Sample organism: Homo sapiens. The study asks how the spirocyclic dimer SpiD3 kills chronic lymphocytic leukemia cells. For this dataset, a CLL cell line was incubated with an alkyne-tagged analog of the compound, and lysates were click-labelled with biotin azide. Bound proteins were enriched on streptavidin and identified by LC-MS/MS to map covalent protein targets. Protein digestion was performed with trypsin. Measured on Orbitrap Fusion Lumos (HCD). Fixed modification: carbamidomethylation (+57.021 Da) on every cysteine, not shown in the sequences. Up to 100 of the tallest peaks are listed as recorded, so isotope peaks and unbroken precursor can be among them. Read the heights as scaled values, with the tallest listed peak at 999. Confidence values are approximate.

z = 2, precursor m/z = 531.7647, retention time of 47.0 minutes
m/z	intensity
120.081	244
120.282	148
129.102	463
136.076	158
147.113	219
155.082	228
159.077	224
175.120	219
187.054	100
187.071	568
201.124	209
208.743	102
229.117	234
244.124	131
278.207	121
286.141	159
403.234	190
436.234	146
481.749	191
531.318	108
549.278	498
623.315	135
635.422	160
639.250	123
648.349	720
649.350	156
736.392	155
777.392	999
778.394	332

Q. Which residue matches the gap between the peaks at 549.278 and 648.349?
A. Between the peaks lies a gap of 99.071, matching valine (V), for which the residue mass is 99.068.

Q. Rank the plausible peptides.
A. DAVEVSTWR
Certainty: near certain, 99%
Other possibilities: none in contention

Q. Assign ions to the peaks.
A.
m/z 159.077: a2
m/z 175.120: y1
m/z 187.071: b2
m/z 201.124: internal VE-CO
m/z 229.117: internal VE
m/z 286.141: b3
m/z 549.278: y4
m/z 648.349: y5
m/z 649.350: y5 isotope
m/z 777.392: y6
m/z 778.394: y6 isotope